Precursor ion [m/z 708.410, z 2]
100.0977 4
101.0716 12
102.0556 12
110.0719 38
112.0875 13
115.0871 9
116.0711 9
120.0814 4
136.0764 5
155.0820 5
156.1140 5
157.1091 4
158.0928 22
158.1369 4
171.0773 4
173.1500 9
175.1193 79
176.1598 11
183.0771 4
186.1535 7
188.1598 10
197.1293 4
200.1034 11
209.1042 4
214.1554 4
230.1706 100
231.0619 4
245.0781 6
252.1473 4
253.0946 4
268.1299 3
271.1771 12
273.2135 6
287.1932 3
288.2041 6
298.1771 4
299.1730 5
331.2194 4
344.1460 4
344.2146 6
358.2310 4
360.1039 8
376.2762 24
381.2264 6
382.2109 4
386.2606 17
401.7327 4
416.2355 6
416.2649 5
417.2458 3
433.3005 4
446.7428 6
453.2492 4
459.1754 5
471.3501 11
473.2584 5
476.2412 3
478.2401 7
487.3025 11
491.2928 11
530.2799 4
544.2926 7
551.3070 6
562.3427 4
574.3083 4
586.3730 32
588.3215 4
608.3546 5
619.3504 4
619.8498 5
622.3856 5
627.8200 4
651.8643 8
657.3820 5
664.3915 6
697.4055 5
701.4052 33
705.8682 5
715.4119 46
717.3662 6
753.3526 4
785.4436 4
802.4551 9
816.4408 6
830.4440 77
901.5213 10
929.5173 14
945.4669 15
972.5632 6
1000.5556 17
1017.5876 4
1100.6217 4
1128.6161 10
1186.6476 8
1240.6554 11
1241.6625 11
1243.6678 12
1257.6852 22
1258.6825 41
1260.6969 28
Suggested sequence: LK[+229.1629]DDEVAQLR
Probability: 99%
Theoretical neutral mass: 1414.7983 Da
Explained intensity: 54%
Cleavages seen: 9 of 9
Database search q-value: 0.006
Precursor neutral mass: 1414.805 Da
Order taken from the database: none
Matched peaks:
230.1706  cleaved tag
175.1193  y1
830.4440  b5
715.4119  y6
701.4052  b4
586.3730  b3
158.0928  y1-NH3
1000.5556  b7
945.4669  y8
929.5173  b6
112.0875  immonium R-NH3
101.0716  immonium Q
271.1771  y2-NH3
102.0556  immonium E
487.3025  y4
471.3501  b2
901.5213  a6
1128.6161  b8
802.4551  a5
651.8643  y9++
360.1039  int DDE
288.2041  y2
972.5632  a7
717.3662  int K[+229.1629]DDE
299.1730  int VAQ
416.2649  y3
459.1754  int DDEV
697.4055  y6-H2O
344.1460  int DEV
588.3215  int K[+229.1629]DD
1100.6217  a8
157.1091  y1-H2O

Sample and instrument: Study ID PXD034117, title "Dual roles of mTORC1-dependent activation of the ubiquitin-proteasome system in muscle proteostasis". Taxon: Mus musculus. Recorded for this sample: material: skeletal muscle. Proteolytic enzyme: trypsin. Tandem mass spectra were obtained on Q Exactive HF.